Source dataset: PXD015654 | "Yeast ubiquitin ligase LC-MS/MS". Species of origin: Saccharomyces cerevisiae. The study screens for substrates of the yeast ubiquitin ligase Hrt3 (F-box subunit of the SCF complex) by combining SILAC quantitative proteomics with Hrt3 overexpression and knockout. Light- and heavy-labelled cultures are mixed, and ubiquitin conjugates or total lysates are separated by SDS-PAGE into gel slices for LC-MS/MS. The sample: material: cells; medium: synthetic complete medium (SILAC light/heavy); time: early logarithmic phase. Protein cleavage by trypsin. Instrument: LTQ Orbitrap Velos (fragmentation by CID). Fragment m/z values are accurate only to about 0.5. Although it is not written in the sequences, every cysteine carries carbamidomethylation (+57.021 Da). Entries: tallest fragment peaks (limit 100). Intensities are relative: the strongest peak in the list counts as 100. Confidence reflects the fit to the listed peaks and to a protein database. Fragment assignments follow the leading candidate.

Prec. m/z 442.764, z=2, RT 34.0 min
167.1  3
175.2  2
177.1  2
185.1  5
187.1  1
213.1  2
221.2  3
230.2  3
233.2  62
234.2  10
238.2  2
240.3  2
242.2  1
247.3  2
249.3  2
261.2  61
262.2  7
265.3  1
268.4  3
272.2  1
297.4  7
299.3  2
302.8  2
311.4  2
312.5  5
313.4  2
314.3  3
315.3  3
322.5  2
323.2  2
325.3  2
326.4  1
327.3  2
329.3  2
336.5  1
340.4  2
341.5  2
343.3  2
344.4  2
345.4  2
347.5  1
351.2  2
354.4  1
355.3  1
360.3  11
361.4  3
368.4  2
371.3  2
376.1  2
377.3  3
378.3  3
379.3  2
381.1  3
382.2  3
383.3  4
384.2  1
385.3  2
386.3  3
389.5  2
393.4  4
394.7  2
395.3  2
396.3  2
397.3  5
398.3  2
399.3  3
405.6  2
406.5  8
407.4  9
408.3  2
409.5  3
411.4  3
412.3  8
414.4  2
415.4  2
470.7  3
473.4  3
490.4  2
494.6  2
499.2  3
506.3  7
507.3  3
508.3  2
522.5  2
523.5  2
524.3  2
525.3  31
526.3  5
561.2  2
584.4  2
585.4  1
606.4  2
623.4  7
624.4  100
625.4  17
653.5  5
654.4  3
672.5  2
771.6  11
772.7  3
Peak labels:
* 233.2 = a2+
* 261.2 = b2+
* 297.4 = y3+
* 360.3 = b3+
* 361.4 = b3+ isotope
* 412.3 = y4+
* 473.4 = b4+
* 525.3 = y5+
* 526.3 = y5+ isotope
* 624.4 = y6+
* 625.4 = y6+ isotope
* 771.6 = y7+
* 772.7 = y7+ isotope
Putative peptide: IFVIDGSK[Label:13C(6)]
Chance of being right: 99%
Modified residues: a heavy SILAC label on K8
Molecular formula: C35[13C]6H67N9O12
Theoretical neutral mass: 883.5110 Da
Share of listed intensity explained: 58%
Cleavages seen: 5 of 7
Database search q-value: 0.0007
Protein: CAAX prenyl protease 1 (STE24, P47154)
Protein positions: 250-257
Measured neutral mass: 883.513 Da
Order not fixed by the main ion series: G6-K8